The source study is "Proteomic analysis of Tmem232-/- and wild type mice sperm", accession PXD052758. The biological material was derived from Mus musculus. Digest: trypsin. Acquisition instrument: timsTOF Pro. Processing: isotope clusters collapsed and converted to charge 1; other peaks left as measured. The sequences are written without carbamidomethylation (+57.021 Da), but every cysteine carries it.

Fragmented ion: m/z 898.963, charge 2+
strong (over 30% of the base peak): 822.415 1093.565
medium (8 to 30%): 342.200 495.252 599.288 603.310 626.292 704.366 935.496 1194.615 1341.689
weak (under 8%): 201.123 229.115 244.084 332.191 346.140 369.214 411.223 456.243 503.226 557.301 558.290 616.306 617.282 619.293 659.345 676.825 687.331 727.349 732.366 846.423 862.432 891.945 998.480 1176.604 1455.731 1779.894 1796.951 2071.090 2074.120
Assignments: y3 +QGK at 332.191, y4 +Y at 495.252, y5 +M at 626.292, y7 +PV at 822.415, y8 +I at 935.496, y10 +GT at 1093.565, y11 +T at 1194.615, y12 +F at 1341.689, y13 +N at 1455.731, b2 +DL at 229.115, b3 +L at 342.200, b4 +N at 456.243, b5 +F at 603.310, b6 +T at 704.366, b8 +GT at 862.432, y11-H2O at 1176.604, b6-NH3 at 687.331, a2 at 201.123, int GTIP at 369.214
Plausible peptides:
1. DLLNFTGTIPVMYQGK 0.99
Modified residues: none; Chemical formula: C82H129N19O24S; Theoretical neutral mass: 1795.9179 Da; Cleavages seen: 10 of 15; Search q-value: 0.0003; Source protein: Ubiquitin-conjugating enzyme E2 variant 3 (Uevld, Q3U1V6); Precursor neutral mass: 1795.911 Da; Stretches of unproven order: D1-L2, G7-T8, P10-V11, Q14-K16